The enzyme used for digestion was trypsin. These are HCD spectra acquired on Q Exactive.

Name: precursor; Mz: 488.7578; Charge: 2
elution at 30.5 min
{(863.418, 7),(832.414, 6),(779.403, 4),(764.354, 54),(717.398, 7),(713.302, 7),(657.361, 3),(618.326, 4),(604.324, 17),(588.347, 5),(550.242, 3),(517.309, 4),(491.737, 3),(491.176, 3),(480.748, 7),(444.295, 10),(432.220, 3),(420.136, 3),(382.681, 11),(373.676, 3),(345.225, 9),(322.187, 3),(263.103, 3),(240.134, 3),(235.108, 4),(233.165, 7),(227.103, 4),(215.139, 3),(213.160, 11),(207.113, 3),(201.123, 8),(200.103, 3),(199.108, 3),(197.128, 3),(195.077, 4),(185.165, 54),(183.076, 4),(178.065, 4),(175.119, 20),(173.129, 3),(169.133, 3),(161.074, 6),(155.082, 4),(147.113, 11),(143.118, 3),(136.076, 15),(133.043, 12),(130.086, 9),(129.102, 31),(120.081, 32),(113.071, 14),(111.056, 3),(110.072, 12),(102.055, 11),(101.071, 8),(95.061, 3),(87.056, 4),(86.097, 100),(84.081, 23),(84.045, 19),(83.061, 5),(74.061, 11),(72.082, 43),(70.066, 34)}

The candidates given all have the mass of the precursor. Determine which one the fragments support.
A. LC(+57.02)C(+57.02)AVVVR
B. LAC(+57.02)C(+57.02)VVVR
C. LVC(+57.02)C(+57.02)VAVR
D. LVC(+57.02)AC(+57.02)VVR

LVC(+57.02)C(+57.02)VAVR, listed as C. Per candidate, the matched b and y ions number 3 for A, 3 for B, 9 for C and 7 for D.

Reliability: 99%
Annotation: 72.08: imm. V; 86.10: imm. L/I; 133.04: imm. C(cam); 175.12: y1; 185.17: a2; 213.16: b2; 345.23: y3; 382.68: y6^2; 420.14: int VC(+57.02)C(+57.02); 432.22: y7^2; 444.30: y4; 491.18: int C(+57.02)C(+57.02)VA; 604.32: y5; 764.35: y6; 863.42: y7